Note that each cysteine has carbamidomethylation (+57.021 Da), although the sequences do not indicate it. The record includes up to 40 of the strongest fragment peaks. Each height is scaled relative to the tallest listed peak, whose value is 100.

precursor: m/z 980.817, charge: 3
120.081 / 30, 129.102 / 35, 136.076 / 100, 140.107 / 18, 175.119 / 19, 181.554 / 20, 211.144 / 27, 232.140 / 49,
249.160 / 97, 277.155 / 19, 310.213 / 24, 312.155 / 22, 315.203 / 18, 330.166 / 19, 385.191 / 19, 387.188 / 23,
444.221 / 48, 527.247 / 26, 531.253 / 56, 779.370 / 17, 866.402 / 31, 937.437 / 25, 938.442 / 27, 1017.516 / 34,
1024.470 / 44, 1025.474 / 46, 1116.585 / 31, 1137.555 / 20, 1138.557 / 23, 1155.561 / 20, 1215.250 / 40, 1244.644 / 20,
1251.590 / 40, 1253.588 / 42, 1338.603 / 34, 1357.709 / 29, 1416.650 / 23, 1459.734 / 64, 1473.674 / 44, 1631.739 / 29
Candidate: not identified
Neutral mass: 2939.429 Da

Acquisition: The study's record names Escherichia coli and Homo sapiens. For digestion, trypsin was used. Instrument: Orbitrap Eclipse; fragmentation: HCD.